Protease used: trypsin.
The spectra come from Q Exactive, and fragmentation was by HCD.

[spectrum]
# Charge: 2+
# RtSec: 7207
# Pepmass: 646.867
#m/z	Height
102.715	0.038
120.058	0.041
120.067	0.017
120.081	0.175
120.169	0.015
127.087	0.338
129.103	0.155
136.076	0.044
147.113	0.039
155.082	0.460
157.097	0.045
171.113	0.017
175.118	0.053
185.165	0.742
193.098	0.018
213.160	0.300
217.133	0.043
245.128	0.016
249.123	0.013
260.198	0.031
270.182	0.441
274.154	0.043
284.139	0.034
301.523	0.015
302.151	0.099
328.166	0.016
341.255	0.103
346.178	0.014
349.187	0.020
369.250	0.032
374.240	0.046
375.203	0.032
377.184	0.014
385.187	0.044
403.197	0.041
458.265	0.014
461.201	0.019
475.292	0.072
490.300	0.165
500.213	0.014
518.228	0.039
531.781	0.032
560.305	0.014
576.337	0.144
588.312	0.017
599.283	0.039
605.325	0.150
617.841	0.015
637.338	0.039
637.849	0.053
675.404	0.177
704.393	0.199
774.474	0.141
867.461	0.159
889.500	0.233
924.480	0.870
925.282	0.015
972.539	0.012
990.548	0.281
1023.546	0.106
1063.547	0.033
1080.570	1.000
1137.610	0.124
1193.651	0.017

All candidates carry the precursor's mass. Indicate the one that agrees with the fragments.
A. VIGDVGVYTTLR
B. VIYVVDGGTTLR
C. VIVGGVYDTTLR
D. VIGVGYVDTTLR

D
Matched b and y fragment ions: 7 for A, 6 for B, 9 for C and 12 for D.

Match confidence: 99%
Assigned peaks: y1 at 175.118, y4 at 490.300, y5 at 605.325, y6 at 704.393, y7 at 867.461, y8 at 924.480, y9 at 1023.546, y10 at 1080.570, y11 at 1193.651, b2 at 213.160, b3 at 270.182, b4 at 369.250, y10-NH3 at 1063.547, y10-H2O^2 at 531.781, a2 at 185.165, a4 at 341.255, GV-CO internal at 129.103, GV internal at 157.097, IG internal at 171.113, GVGY internal at 377.184, immonium Y at 136.076
Probable second peptide in the scan: GPFTDVVTTNLK [z=2] - y1 at 147.113, b2 at 155.082, y2 at 260.198, b3 at 302.151, y3 at 374.240, b4 at 403.197, b5 at 518.228, y5 at 576.337, y6 at 675.404, y7 at 774.474, y8 at 889.500, y9 at 990.548, y10 at 1137.610